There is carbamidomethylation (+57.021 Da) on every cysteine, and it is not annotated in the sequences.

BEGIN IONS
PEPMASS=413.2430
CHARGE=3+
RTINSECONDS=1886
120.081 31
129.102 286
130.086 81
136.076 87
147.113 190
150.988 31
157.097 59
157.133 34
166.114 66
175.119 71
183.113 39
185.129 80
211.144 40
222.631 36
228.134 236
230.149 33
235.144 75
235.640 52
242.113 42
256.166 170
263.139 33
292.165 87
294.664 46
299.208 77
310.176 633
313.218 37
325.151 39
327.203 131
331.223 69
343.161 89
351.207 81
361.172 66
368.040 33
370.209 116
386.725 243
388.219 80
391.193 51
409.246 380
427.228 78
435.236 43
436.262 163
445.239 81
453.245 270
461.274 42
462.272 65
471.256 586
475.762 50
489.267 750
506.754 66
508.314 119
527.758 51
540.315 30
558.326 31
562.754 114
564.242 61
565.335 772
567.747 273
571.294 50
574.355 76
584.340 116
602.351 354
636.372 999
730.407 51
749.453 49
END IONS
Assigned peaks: y1 = 147.113 | y2 = 310.176 | y3 = 409.246 | y4 = 508.314 | y5 = 565.335 | y6 = 636.372 | y7 = 749.453 | b2 = 230.149 | b4 = 388.219 | b5 = 489.267 | b6 = 602.351 | b8 = 730.407 | y1-H2O = 129.102 | y1-NH3 = 130.086 | y2-H2O = 292.165 | b4-H2O = 370.209 | b5-H2O = 471.256 | b6-H2O = 584.340 | a5 = 461.274 | a6 = 574.355 | int GV = 157.097 | int IA-CO = 157.133 | int IA = 185.129 | int AGV = 228.134 | int VY-CO = 235.144 | int GVV = 256.166 | int VY = 263.139 | int AGVV = 327.203 | int TGTT = 361.172 | imm Y = 136.076
Sequences that fit:
1) KTGTTIAGVVYK - secure, 99%
Elemental formula: C56H96N14O17; Theoretical neutral mass: 1236.7078 Da; Bonds covered: 9 of 11; Organism: Homo sapiens; Neutral mass: 1236.707 Da; Residues the ladder does not order: K1-T2, G3-T4

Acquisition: Sample organism: Homo sapiens. enzyme=trypsin. Fragmentation was done with HCD.